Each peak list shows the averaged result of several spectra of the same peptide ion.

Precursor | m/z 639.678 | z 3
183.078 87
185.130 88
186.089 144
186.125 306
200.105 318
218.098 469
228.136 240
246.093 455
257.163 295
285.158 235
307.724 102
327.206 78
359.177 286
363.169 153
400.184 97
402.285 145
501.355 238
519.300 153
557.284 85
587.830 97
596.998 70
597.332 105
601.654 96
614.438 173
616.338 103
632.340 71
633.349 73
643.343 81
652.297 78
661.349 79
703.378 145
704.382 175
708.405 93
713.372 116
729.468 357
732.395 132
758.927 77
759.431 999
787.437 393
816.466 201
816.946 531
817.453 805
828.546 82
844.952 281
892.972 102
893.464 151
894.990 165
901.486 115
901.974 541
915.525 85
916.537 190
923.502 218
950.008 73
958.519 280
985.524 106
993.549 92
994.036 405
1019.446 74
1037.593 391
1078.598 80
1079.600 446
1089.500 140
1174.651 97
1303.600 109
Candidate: AGGVDPERGSYVDIVVKR
Certainty: confident
Modified residues: none
Elemental formula: C83H137N25O27
Calculated monoisotopic mass: 1916.0116 Da
Stretches of unproven order: P6-Y11, V16-R18
Peaks accounted for:
186.089	b(3)
257.163	a(4)
285.158	b(4)
307.724	y(5) 2+
400.184	b(5)
402.285	y(3)
501.355	y(4)
596.998	y(16) 3+
597.332	y(16) 3+ isotope
614.438	y(5)
729.468	y(6)
759.431	y(13) 2+
816.946	y(14) 2+
817.453	y(14) 2+ isotope
894.990	y(16) 2+
923.502	y(17) 2+
1089.500	b(11)
1303.600	b(13)

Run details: The specimen is from Escherichia coli. Precursor fragmentation: HCD.